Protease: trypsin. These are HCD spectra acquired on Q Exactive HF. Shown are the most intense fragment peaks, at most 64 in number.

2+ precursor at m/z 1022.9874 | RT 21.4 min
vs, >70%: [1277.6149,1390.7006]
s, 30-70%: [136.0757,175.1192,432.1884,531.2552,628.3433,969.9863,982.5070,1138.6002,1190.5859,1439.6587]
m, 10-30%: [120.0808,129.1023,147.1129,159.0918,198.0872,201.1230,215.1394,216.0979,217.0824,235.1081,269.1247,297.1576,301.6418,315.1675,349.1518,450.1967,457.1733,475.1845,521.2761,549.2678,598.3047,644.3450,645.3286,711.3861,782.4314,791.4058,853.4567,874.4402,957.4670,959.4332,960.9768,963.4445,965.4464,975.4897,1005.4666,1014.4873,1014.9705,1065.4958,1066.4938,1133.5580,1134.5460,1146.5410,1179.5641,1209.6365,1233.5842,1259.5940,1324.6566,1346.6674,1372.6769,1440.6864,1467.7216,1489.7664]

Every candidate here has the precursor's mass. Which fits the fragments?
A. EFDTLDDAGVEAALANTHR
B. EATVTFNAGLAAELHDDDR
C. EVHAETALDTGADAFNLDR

Select A (EFDTLDDAGVEAALANTHR). In terms of matched b and y ions, the counts are 10 for A, 1 for B and 1 for C.

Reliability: 0.99
Annotated peaks:
* 120.0808 = imm. F
* 175.1192 = y(1)
* 475.1845 = b(4)-H2O
* 598.3047 = y(5)
* 711.3861 = y(6)
* 782.4314 = y(7)
* 853.4567 = y(8)
* 982.5070 = y(9)
* 1014.4873 = precursor-NH3^2+
* 1138.6002 = y(11)
* 1209.6365 = y(12)
* 1324.6566 = y(13)
* 1439.6587 = y(14)